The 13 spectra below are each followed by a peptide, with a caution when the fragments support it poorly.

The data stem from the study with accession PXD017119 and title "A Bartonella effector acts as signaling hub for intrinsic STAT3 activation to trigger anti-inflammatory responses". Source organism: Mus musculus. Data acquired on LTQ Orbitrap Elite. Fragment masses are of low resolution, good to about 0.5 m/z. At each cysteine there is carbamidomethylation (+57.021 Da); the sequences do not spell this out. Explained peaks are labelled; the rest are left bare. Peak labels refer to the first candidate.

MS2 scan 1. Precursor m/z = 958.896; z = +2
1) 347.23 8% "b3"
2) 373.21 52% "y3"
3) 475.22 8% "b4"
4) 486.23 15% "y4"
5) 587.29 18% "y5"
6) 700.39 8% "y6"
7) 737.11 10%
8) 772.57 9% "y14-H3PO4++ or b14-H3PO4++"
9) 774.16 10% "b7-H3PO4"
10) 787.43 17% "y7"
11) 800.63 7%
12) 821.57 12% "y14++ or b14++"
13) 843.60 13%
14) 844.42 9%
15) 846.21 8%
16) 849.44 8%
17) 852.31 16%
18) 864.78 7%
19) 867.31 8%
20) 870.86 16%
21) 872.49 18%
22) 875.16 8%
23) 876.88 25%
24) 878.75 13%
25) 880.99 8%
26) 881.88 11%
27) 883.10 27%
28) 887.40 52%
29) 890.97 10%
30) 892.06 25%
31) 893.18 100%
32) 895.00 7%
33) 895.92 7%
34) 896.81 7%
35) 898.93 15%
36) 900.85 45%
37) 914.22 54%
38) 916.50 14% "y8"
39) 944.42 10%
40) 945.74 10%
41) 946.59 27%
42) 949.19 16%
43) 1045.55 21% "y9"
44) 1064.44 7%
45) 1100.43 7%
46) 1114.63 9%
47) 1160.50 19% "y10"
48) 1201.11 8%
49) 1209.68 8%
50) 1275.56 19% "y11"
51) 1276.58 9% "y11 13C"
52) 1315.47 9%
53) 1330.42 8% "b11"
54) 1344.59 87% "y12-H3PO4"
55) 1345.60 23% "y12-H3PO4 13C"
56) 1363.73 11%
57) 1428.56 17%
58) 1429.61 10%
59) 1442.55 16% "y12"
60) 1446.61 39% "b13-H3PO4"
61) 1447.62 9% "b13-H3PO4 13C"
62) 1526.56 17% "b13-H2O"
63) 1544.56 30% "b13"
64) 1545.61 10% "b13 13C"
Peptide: DCAKS(ph)DDEESLTLPEK
Confidence: firm, 99%

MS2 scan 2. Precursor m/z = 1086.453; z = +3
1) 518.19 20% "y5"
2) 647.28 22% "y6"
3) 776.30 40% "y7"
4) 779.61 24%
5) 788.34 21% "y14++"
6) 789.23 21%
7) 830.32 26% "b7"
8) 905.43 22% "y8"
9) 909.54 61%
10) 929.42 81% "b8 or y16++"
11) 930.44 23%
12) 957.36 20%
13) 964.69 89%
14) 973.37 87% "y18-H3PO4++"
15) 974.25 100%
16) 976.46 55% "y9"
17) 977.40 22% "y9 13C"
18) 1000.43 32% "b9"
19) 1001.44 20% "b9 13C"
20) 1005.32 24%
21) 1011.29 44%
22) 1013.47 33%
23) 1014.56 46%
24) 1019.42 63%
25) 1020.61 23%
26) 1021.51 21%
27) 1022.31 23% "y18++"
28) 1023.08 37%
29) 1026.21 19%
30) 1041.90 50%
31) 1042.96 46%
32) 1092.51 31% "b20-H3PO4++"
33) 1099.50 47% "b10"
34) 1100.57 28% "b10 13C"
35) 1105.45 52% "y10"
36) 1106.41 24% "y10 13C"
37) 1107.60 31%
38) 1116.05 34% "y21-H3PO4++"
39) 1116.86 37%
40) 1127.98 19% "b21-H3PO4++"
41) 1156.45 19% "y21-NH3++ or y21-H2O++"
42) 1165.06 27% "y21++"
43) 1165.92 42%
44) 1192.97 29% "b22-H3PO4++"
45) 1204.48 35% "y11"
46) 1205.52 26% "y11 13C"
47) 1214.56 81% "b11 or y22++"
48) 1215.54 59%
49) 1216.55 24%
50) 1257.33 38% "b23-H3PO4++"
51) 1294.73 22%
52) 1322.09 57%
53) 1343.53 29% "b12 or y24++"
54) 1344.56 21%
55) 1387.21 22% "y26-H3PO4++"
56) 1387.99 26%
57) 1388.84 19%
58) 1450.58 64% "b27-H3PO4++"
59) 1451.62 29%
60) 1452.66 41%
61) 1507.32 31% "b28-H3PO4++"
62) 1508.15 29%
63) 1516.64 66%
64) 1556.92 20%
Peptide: KEEGEQEVAVDEGS(ph)DENKVEAEEEGAENK
Confidence: firm, 99%

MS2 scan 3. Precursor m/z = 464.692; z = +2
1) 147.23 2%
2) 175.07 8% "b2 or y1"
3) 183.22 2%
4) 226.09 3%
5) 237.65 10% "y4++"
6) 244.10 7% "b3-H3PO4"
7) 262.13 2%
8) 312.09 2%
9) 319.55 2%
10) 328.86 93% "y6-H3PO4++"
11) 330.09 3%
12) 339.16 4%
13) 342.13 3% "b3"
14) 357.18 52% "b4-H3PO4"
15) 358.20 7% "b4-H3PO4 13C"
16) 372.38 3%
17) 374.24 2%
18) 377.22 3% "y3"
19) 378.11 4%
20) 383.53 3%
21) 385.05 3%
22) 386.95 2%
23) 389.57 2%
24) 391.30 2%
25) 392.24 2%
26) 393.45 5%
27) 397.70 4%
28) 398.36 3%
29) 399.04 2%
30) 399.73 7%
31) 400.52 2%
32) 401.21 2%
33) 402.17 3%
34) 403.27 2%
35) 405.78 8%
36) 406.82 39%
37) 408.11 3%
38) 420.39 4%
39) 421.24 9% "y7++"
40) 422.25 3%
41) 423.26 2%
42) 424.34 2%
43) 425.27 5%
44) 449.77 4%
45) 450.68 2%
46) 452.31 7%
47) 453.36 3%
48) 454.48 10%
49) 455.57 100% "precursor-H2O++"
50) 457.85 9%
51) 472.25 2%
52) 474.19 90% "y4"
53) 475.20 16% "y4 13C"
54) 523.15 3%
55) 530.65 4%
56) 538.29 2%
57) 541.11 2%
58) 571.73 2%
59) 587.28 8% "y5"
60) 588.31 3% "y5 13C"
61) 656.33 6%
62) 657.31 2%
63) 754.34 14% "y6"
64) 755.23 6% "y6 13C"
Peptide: SSS(ph)LPSDR
Confidence: good, 95%

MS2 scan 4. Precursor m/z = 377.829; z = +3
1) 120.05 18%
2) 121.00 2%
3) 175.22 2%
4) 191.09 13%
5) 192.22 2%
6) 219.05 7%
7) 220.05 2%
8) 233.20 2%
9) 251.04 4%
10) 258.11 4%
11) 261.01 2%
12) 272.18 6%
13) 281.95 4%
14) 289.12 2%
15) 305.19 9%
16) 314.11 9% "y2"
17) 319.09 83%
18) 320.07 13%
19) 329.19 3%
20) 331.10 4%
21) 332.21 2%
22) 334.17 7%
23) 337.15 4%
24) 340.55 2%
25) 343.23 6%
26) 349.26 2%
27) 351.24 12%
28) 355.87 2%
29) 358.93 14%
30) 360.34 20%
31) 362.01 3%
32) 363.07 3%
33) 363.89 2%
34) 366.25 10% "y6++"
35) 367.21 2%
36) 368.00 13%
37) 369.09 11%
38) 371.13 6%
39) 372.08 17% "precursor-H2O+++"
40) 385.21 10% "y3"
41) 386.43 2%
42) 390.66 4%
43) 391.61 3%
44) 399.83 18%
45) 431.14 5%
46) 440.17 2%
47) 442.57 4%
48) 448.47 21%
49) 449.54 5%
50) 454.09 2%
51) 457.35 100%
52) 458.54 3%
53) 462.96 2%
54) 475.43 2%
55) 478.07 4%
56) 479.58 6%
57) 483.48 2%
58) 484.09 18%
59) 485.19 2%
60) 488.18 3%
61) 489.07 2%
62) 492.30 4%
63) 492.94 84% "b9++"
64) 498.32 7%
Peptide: TDSPKSMAS(ph)K
Confidence: speculative, 15%
Could also be: GDYLPETT(ph)R (speculative, 15%); TDS(ph)PKSMASK (speculative, 10%); T(ph)DSPKSMASK (speculative, 10%)

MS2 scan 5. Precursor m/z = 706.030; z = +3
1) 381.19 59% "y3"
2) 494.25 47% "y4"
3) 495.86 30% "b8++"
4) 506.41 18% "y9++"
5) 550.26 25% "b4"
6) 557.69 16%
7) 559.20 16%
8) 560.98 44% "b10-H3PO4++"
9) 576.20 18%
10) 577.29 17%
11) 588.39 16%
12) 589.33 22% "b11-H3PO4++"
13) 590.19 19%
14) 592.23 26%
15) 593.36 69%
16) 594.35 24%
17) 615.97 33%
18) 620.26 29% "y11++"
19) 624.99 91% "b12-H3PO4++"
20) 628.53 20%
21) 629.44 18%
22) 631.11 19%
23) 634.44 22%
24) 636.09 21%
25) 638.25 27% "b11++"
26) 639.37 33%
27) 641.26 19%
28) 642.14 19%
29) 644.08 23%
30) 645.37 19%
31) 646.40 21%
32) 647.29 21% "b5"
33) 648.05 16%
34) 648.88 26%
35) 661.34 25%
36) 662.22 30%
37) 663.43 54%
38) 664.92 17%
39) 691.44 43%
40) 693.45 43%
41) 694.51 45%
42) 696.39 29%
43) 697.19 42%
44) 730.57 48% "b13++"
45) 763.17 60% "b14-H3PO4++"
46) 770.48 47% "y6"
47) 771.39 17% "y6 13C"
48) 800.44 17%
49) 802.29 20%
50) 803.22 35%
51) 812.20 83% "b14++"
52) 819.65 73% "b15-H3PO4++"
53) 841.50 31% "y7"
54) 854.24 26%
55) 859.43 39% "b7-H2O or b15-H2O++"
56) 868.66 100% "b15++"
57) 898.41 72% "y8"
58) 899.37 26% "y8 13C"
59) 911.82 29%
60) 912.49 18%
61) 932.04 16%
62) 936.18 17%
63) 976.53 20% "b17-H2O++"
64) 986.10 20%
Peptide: S(ph)IRLPETIDLGALYLSM(ox)K
Confidence: fair, 75%
Could also be: SIRLPET(ph)IDLGALYLSM(ox)K (speculative, 25%)
Same sequence; the site is what is uncertain.

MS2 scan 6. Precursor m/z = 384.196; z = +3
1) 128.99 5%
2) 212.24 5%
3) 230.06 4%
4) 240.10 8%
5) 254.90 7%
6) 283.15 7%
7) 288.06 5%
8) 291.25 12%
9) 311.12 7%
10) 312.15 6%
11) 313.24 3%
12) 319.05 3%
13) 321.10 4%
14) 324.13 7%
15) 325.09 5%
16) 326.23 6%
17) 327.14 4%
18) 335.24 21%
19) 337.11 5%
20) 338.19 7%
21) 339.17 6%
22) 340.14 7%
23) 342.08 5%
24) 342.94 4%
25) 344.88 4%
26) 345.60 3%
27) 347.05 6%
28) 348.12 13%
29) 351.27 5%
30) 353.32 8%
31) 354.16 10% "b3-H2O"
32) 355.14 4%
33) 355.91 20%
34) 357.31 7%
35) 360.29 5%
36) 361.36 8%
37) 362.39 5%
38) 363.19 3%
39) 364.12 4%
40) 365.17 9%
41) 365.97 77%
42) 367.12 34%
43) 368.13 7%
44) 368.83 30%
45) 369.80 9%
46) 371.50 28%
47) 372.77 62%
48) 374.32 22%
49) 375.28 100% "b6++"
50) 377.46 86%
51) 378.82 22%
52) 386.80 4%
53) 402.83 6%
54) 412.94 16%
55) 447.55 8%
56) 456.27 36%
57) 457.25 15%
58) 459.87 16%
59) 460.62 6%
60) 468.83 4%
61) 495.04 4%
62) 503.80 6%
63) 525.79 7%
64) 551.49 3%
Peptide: QRSLS(ph)PLGGR
Confidence: fair, 70%
Could also be: QRS(ph)LSPLGGR (speculative, 10%)
Same sequence; the site is what is uncertain.

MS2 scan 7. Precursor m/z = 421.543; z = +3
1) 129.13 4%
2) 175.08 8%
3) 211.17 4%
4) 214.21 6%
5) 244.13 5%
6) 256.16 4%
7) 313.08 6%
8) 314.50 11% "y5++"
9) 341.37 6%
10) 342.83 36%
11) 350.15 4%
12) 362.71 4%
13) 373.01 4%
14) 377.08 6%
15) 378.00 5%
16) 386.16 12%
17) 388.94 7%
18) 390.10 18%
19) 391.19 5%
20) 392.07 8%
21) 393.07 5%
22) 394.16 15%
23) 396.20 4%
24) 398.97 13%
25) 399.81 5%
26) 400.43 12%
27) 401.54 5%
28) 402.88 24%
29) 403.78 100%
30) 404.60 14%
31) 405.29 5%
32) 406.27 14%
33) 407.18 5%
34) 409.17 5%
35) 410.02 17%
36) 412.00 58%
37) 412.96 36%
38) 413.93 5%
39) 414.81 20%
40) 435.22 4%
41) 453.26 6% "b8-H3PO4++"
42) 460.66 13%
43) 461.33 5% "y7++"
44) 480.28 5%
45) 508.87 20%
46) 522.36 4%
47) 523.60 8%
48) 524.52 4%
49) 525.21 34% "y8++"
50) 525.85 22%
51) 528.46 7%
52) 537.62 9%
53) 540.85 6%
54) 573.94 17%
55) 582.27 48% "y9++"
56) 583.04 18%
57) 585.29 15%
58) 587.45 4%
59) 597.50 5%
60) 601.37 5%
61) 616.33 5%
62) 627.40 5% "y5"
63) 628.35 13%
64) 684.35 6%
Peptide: VNKT(ph)LLSS(ph)LK
Confidence: speculative, 35%
Could also be: VNKT(ph)LLS(ph)SLK (speculative, 20%); VNKTLLS(ph)S(ph)LK (speculative, 5%)
Same sequence; the site is what is uncertain.

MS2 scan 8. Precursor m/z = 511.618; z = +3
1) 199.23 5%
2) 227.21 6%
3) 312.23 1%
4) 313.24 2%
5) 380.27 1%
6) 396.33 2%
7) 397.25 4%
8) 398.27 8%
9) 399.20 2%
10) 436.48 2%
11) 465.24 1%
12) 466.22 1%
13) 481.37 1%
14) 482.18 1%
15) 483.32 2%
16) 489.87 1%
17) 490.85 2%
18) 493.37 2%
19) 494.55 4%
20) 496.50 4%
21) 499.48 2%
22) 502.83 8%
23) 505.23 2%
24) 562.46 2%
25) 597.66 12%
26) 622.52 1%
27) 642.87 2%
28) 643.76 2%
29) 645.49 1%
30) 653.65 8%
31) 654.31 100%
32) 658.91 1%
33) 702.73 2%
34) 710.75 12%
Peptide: unassigned

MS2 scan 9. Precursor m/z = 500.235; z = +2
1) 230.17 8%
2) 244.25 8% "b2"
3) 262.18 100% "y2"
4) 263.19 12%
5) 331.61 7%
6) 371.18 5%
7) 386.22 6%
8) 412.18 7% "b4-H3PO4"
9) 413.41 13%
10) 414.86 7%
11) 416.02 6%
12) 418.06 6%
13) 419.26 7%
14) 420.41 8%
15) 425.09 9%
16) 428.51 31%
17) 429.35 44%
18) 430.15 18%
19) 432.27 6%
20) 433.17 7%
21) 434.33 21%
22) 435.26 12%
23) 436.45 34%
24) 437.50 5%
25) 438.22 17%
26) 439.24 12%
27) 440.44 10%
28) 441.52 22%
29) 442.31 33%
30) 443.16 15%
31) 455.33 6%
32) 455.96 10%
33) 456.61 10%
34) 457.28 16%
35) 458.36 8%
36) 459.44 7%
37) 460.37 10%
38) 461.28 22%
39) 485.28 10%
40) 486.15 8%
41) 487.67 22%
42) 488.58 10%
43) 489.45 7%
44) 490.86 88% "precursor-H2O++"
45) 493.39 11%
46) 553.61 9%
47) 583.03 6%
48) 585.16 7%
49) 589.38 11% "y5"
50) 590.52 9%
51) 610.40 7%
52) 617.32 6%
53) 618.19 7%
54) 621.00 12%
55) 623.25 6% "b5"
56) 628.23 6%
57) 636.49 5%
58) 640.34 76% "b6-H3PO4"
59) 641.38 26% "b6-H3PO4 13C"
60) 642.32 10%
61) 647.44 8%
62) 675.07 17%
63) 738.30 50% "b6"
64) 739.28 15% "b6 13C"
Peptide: RSS(ph)VLDSR
Confidence: fair, 80%
Could also be: RS(ph)SVLDSR (speculative, 20%)
Same sequence; the site is what is uncertain.

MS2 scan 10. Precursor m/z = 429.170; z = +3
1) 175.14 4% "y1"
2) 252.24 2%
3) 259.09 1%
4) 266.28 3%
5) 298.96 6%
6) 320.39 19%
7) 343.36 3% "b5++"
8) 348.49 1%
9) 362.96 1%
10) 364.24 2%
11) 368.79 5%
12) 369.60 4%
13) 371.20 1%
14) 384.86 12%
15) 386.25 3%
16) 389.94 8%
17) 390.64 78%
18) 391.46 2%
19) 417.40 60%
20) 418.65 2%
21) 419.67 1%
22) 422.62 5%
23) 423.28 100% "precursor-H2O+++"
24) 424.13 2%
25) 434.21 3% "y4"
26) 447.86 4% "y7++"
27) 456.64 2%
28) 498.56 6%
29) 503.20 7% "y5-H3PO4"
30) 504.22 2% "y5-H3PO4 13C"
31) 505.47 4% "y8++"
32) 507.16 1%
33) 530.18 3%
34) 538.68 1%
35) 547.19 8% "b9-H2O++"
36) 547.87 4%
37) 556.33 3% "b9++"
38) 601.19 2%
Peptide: EFDRHS(ph)GSDR
Confidence: good, 85%
Could also be: EFDRHSGS(ph)DR (speculative, 15%)
Same sequence; the site is what is uncertain.

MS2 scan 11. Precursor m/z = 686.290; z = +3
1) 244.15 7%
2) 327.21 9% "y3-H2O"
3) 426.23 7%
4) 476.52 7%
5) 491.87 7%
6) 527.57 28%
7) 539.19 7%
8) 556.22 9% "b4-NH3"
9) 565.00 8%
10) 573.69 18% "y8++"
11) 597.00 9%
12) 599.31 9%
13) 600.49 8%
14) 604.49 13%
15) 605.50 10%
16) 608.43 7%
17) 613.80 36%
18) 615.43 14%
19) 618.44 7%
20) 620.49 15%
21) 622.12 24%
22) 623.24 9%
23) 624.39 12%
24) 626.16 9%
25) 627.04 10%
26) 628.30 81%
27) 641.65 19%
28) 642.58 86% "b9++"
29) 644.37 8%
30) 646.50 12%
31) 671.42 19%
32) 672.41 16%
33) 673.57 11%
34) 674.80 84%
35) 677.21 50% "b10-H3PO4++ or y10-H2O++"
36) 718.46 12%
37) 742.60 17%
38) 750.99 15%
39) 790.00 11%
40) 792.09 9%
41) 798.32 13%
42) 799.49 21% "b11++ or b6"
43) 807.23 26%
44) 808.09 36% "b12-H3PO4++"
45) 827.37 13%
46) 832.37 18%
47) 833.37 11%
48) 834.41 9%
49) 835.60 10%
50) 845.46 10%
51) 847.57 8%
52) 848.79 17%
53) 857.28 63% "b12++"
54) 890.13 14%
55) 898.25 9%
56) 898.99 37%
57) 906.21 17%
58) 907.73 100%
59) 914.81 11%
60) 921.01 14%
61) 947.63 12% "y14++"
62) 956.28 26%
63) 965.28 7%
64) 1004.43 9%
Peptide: YQS(ph)NIIIKY(ph)S(ph)FDLGR
Confidence: good, 95%

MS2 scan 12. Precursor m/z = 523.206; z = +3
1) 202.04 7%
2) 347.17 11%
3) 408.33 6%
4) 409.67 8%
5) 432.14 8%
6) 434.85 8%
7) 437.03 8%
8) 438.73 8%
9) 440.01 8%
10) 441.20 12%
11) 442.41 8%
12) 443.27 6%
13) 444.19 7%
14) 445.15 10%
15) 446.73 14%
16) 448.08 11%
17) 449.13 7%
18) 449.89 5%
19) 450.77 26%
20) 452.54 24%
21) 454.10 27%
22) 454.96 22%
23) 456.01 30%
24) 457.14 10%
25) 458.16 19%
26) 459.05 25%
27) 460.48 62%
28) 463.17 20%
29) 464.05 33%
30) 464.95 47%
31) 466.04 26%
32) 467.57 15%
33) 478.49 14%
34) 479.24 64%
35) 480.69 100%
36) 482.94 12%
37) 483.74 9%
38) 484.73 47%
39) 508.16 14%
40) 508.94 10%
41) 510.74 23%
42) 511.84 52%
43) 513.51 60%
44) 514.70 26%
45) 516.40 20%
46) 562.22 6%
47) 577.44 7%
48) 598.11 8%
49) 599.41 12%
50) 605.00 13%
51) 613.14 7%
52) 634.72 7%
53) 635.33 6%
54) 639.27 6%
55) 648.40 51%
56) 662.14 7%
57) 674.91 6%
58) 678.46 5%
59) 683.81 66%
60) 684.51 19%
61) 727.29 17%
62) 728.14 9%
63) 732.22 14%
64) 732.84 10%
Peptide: no confident match

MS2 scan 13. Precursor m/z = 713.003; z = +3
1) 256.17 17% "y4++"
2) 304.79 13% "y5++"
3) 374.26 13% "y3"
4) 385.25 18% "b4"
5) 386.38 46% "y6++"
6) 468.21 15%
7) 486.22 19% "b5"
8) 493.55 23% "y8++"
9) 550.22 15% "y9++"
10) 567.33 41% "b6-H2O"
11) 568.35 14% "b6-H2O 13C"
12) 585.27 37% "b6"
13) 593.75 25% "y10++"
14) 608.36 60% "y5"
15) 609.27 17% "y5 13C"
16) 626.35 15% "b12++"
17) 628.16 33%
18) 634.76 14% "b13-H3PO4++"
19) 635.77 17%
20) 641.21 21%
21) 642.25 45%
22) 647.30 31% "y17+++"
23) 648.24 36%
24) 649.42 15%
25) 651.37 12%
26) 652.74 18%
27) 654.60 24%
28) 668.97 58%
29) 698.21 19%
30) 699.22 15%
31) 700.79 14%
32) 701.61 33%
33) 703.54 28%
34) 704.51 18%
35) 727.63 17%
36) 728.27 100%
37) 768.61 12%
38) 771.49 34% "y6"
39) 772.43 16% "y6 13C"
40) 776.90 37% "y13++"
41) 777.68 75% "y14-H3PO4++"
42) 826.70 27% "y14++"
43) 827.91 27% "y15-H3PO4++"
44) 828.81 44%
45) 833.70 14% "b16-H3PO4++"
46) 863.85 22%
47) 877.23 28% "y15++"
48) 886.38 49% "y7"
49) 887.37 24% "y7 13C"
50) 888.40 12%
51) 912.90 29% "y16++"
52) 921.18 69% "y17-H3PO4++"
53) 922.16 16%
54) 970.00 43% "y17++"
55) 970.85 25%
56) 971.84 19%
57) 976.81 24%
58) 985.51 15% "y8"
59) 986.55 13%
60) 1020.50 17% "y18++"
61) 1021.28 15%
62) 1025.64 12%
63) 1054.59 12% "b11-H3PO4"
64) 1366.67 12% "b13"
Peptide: PTDATVS(ph)LSSLVDYPHQAR
Confidence: fair, 65%
Could also be: PTDATVSLS(ph)SLVDYPHQAR (speculative, 30%); PTDATVSLSS(ph)LVDYPHQAR (speculative, 5%)
Same sequence; the site is what is uncertain.